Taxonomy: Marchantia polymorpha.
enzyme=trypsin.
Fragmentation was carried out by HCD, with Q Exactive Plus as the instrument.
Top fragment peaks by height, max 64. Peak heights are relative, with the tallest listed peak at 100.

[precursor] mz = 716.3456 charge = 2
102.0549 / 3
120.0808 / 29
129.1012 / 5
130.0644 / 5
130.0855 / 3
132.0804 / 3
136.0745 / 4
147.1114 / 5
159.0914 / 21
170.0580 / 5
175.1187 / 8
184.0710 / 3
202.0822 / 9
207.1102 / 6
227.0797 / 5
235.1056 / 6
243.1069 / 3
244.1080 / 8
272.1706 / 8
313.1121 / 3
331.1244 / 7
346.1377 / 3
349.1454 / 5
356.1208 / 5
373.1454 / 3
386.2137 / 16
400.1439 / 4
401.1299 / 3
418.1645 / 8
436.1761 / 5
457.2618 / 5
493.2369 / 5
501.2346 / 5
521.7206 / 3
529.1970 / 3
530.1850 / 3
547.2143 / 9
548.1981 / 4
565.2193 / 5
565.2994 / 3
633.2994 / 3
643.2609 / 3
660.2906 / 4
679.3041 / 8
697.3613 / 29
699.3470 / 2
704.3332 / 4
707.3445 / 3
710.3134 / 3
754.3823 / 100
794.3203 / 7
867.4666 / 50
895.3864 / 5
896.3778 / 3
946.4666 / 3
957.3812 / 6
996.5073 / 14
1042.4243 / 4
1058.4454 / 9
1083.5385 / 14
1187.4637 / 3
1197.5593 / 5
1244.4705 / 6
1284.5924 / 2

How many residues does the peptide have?
13 residues in total.

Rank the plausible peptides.
* FSNSEIGPVDNPR (confidence 0.99)

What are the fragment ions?
102.0549	immonium E
120.0808	immonium F
175.1187	y(1)
184.0710	internal SN-H2O
202.0822	internal SN
207.1102	a(2)
235.1056	b(2)
272.1706	y(2)
313.1121	internal NSE-H2O
331.1244	internal NSE
349.1454	b(3)
386.2137	y(3)
418.1645	b(4)-H2O
436.1761	b(4)
501.2346	y(4)
547.2143	b(5)-H2O
548.1981	b(5)-NH3
565.2193	b(5)
660.2906	b(6)-H2O
697.3613	y(6)
707.3445	precursor-H2O++
754.3823	y(7)
867.4666	y(8)
996.5073	y(9)
1083.5385	y(10)

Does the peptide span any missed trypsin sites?
None were missed.

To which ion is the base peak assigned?
Assignment for m/z 754.3823: y(7), i.e. the last 7 residues (GPVDNPR), charge 1+.